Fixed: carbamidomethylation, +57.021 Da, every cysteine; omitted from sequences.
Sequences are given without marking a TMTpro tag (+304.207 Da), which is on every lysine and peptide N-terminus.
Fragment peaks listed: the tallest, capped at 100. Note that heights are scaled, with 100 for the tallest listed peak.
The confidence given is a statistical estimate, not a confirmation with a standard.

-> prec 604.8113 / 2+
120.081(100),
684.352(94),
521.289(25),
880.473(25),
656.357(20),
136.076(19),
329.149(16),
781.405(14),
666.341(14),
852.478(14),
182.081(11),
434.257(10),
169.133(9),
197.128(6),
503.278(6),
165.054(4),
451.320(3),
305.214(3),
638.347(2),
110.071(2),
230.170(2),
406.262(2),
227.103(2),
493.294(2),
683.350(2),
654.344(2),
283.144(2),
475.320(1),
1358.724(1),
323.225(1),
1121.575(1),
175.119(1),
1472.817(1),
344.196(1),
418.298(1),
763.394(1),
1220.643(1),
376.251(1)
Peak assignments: {"y(1)": 182.081, "y(2)": 329.149, "b(1)": 434.257, "b(2)": 521.289, "b(3)": 684.352, "b(4)": 781.405, "b(5)": 880.473, "b(2)-H2O": 503.278, "b(3)-H2O": 666.341, "b(4)-H2O": 763.394, "a(1)": 406.262, "a(2)": 493.294, "a(3)": 656.357, "a(5)": 852.478, "internal PV-CO": 169.133, "internal PV": 197.128, "internal PVF": 344.196, "F immonium": 120.081, "Y immonium": 136.076, "intact tag": 305.214}
Possible identities: {"ESYPVFY": "99%"}
Error: -0.4 ppm; Matched intensity: 92%; Bond coverage: 6 of 6; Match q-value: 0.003; Protein: Endoplasmic reticulum resident protein 29 (Erp29, P52555); Protein's organism: Rattus norvegicus

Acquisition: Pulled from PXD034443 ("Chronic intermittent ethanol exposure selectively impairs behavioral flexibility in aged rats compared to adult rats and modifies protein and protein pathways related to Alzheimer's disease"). Species sampled: Rattus norvegicus. Conditions of this sample: material: hippocampus; time: young adult (8 weeks old at start); tmt mix: ethanol gavage and water gavage rats; fraction: 21. For digestion, trypsin was used. Measured on Q Exactive HF.